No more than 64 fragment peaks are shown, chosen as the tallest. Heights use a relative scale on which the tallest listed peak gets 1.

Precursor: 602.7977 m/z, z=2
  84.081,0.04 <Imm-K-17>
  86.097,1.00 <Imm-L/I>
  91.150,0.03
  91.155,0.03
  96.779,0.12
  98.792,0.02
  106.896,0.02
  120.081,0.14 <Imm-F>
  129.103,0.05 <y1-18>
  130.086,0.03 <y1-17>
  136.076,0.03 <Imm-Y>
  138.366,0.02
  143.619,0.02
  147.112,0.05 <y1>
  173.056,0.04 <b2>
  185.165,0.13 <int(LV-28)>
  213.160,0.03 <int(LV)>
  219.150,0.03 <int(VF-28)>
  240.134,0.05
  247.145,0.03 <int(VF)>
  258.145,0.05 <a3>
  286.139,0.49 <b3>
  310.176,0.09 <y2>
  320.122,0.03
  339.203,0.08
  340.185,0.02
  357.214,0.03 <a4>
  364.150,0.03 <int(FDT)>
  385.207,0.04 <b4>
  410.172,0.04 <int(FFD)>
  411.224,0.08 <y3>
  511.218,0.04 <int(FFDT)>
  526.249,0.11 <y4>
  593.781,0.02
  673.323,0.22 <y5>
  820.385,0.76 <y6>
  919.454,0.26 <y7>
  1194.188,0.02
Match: GDLVFFDTYK
Match probability: 99%
Could also be: none close
Elemental formula: C58H81N11O17; Error: -0.3 ppm; Bond coverage: 8 of 9; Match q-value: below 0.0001; Measured neutral mass: 1203.581 Da

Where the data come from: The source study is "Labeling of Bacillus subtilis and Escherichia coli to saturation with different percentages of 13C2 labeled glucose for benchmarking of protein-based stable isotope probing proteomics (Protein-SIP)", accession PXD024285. The study covers Escherichia coli and Bacillus subtilis subsp. subtilis 6051-HGW. Experimental condition: strain: ATCC 6051; material: cells; medium: Bacillus minimal medium with glucose; treatment: glucose-2-13C labeling; dose: 0% 13C2 glucose (natural abundance). Protease used: trypsin. Instrument: Q Exactive Plus (fragmentation by HCD).